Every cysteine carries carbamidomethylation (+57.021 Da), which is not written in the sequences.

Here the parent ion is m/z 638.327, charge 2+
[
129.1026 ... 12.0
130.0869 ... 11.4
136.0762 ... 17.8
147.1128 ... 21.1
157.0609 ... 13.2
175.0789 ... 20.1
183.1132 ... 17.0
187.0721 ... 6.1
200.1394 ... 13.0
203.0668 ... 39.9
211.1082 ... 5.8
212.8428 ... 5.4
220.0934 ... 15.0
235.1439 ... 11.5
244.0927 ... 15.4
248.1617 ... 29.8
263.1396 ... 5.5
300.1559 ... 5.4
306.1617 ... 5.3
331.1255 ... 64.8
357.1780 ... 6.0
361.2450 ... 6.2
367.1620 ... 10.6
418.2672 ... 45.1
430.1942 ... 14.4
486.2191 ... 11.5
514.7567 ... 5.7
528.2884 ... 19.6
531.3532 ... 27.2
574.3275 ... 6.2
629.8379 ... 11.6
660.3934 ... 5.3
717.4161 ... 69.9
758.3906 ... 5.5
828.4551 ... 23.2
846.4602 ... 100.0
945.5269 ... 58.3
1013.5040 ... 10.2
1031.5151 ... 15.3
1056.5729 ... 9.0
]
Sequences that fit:
  SDQVEGEIGLTK, secure, 99%
Calculated mass: 1274.6354 Da
Matched intensity: 73%
Bond coverage: 10 of 11
Source protein: Major facilitator family transporter (BruAb1_1665, Q57BK0)
Location: 454-465
Protein's organism: Brucella abortus
Precursor neutral mass: 1274.639 Da
Labelled peaks:
147.1128  y1
248.1617  y2
361.2450  y3
418.2672  y4
531.3532  y5
660.3934  y6
717.4161  y7
846.4602  y8
945.5269  y9
203.0668  b2
331.1255  b3
430.1942  b4
129.1026  y1-H2O
130.0869  y1-NH3
828.4551  y8-H2O
528.2884  y10-H2O²⁺
187.0721  internal EG
244.0927  internal DQ
300.1559  internal GEI
357.1780  internal QVE

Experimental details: Sample from Brucella abortus. Cells were washed, sonicated in lysis buffer, then proteins were reduced, alkylated and trypsin-digested in solution. Nano-LC C18, 195 min gradient, Q Exactive HF, data-dependent top-15 HCD, label-free quantification with Proteome Discoverer/SEQUEST. Conditions of this sample: strain: 104-M; material: cells. The proteins underwent trypsin digestion.